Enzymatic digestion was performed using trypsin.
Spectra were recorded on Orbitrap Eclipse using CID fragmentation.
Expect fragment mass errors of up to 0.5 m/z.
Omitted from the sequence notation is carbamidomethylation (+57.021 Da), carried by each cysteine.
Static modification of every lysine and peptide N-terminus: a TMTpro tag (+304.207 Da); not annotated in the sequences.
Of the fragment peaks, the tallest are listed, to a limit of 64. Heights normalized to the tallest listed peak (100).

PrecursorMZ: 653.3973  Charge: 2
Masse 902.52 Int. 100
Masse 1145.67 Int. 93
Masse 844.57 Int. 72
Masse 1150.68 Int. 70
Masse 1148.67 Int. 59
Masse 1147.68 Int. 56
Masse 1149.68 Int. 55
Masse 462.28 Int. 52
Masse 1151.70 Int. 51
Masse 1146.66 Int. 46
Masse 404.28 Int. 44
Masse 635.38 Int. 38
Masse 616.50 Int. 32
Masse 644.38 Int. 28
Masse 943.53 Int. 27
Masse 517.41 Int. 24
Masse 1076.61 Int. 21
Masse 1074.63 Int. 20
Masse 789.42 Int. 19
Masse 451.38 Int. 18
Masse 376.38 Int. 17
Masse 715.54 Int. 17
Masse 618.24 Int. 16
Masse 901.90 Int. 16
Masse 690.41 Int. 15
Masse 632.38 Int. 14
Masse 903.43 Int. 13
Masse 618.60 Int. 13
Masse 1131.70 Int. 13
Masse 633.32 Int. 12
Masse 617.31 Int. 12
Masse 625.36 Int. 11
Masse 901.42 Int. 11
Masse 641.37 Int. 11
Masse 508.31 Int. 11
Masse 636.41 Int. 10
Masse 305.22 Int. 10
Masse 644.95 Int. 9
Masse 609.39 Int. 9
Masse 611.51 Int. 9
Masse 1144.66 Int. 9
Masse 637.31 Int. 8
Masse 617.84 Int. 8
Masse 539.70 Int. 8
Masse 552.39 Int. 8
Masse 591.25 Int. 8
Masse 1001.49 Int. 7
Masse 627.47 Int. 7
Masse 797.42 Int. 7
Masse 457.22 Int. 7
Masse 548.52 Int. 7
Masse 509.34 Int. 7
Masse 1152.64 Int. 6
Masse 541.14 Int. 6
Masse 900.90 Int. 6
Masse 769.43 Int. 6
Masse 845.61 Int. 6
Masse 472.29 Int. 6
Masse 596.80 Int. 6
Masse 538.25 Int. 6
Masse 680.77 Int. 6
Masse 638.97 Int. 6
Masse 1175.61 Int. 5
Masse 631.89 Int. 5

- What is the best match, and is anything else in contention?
  VLVVEVMGR
Confidence in the match: 0.99

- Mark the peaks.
  902.52: y(8); 844.57: b(5); 462.28: y(4); 404.28: b(1); 616.50: b(3); 644.38: precursor-H2O++; 943.53: b(6); 517.41: b(2); 1074.63: b(7); 789.42: y(7); 376.38: a(1); 715.54: b(4); 690.41: y(6); 903.43: y(8) M+1; 1131.70: b(8); 617.31: b(3) M+1; 591.25: y(5); 845.61: b(5) M+1

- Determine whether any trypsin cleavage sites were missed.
  Zero.